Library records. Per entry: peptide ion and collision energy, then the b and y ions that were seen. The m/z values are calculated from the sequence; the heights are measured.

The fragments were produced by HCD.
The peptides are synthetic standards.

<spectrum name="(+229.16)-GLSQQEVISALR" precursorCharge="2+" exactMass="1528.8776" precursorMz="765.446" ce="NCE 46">
<mz_array>175.119 872.468 287.192 615.366 400.276 487.308 743.425 658.425 446.272 971.536 288.203 359.240 559.356 1130.616 787.467 915.526 1084.620 1043.584 1243.700 1171.652</mz_array>
<intensity_array>100 75 68 61 51 50 47 19 16 16 14 10 10 6 5 5 4 3 2 1</intensity_array>
<label>"y1" "b6" "b1" "b4" "b2" "b3" "b5" "y6" "y4" "b7" "y2" "y3" "y5" "y10" "y7" "y8" "b8" "y9" "y11" "b9"</label>
</spectrum>

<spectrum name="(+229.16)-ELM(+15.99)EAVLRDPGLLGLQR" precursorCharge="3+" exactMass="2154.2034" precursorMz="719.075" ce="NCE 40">
<mz_array>853.525 175.119 968.552 359.213 704.425 472.297 473.283 586.367 756.473 748.375 819.412 562.830 768.946 303.178 651.850 699.451 785.429 870.482 918.480 416.262 427.266 728.887 668.907</mz_array>
<intensity_array>100 32 22 19 12 10 9 8 7 5 5 4 4 3 3 3 3 3 3 2 2 2 1</intensity_array>
<label>"y8" "y1" "y9" "b1" "y13^2" "b2" "y4" "y5" "y7" "b4" "b5" "y10^2" "y14^2" "y2" "b9^2" "y6" "b12^2" "b14^2" "b6" "y3" "y8^2" "b11^2" "y12^2"</label>
</spectrum>

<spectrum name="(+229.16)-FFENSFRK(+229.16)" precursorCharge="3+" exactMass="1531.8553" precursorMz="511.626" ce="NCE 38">
<mz_array>376.276 440.764 653.350 524.307 377.239 578.819 767.393 854.425 340.226 383.742 505.285 1001.493 266.692 532.377 1009.563 1156.631 880.520</mz_array>
<intensity_array>100 71 65 57 55 38 23 15 11 11 11 7 5 3 3 3 2</intensity_array>
<label>"y1" "y5^2" "b3" "b2" "b1" "y7^2" "b4" "b5" "y3^2" "y4^2" "y6^2" "b6" "y2^2" "y2" "y6" "y7" "y5"</label>
</spectrum>

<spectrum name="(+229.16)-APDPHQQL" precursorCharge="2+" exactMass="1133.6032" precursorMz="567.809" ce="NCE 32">
<mz_array>513.287 622.331 438.232 301.207 374.203 388.219 502.262 525.278 747.399 610.340 260.160</mz_array>
<intensity_array>100 27 8 7 6 4 4 4 4 3 1</intensity_array>
<label>"b3" "y5" "b6^2" "b1" "b5^2" "y3" "b7^2" "y4" "b5" "b4" "y2"</label>
</spectrum>

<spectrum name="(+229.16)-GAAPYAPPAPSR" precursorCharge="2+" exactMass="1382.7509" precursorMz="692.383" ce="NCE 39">
<mz_array>429.266 358.229 760.419 624.346 689.382 955.500 175.119 287.192 359.204 1026.537 695.383 527.294 526.319 1097.574 858.447 1025.562 262.151 312.677 857.472</mz_array>
<intensity_array>100 81 70 56 49 46 28 27 16 14 13 11 8 7 6 5 2 2 2</intensity_array>
<label>"b3" "b2" "b6" "y6" "b5" "y9" "y1" "b1" "y3" "y10" "y7" "y5" "b4" "y11" "y8" "b9" "y2" "y6^2" "b7"</label>
</spectrum>

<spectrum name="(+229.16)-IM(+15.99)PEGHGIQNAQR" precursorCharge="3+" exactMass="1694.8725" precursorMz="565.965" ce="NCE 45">
<mz_array>786.422 175.119 343.254 490.290 616.316 729.400 773.406 488.258 484.247 980.502 716.385 303.178 374.215 923.481 462.244 455.736 1109.545</mz_array>
<intensity_array>100 80 80 43 35 24 21 19 15 13 12 11 10 9 8 7 5</intensity_array>
<label>"y7" "y1" "b1" "b2" "y5" "y6" "b5" "y4" "b7^2" "y9" "b4" "y2" "y3" "y8" "y8^2" "b6^2" "y10"</label>
</spectrum>

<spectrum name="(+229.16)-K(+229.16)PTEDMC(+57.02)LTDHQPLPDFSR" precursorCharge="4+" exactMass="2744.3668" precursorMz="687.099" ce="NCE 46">
<mz_array>515.303 409.219 831.436 660.838 175.119 621.299 580.823 587.428 457.789 294.218 825.418 1029.598 262.151 717.380 734.383 524.246 393.268 1160.639 311.153 596.300 767.904 914.571 1096.553</mz_array>
<intensity_array>100 42 33 26 23 22 21 20 8 7 7 7 5 5 5 4 3 3 2 2 2 1 1</intensity_array>
<label>"b5^2" "y3" "y7" "b7^2" "y1" "y5" "b6^2" "b1" "b4^2" "b1^2" "b10^2" "b5" "y2" "b8^2" "y6" "y4" "b3^2" "b6" "y5^2" "b11^3" "b9^2" "b4" "y9"</label>
</spectrum>

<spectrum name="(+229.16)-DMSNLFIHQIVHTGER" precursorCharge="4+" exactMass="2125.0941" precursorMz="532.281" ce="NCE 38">
<mz_array>677.313 538.783 462.231 790.397 599.290 811.442 939.501 563.270 698.358 476.238 361.183 175.119 658.337 345.197 937.465 359.525 300.148 594.308 595.325 470.254 1050.549 668.860 714.879 397.219 764.413 1076.560 446.242 651.335 349.683 483.937</mz_array>
<intensity_array>100 50 48 37 33 31 31 27 27 26 20 18 18 15 15 13 12 11 11 7 7 6 6 4 4 4 3 3 2 1</intensity_array>
<label>"b4" "y9^2" "y4" "b5" "y5" "y7" "y8" "b3" "y6" "b2" "y3" "y1" "b9^2" "b1" "b6" "y9^3" "y5^2" "b8^2" "y10^2" "y8^2" "b7" "y11^2" "b10^2" "y10^3" "b11^2" "y9" "y11^3" "b15^3" "y6^2" "y12^3"</label>
</spectrum>

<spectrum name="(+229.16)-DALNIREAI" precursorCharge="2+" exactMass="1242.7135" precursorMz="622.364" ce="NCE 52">
<mz_array>416.234 345.197 529.318 643.361 132.102 488.283 715.410 756.445 899.531 203.139 601.367 456.777</mz_array>
<intensity_array>100 75 63 61 14 9 7 6 6 5 3 2</intensity_array>
<label>"b2" "b1" "b3" "b4" "y1" "y4" "y6" "b5" "y8" "y2" "y5" "b6^2"</label>
</spectrum>

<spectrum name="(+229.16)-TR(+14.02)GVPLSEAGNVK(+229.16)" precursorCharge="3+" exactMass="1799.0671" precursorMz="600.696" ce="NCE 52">
<mz_array>376.276 279.682 377.742 251.171 475.344 331.218 329.216 542.322 434.284 477.800 657.424 646.409 558.356 501.335 717.446 589.387 954.593 577.840 867.561 933.520 1083.636 606.351 754.477</mz_array>
<intensity_array>100 39 31 23 23 22 21 20 19 14 12 11 8 6 6 5 3 2 2 2 2 1 1</intensity_array>
<label>"y1" "b3^2" "b5^2" "b2^2" "y2" "b1" "b4^2" "b8^2" "b6^2" "b7^2" "b4" "y4" "b3" "b2" "y5" "y3" "b7" "b9^2" "b6" "y7" "b8" "b10^2" "b5"</label>
</spectrum>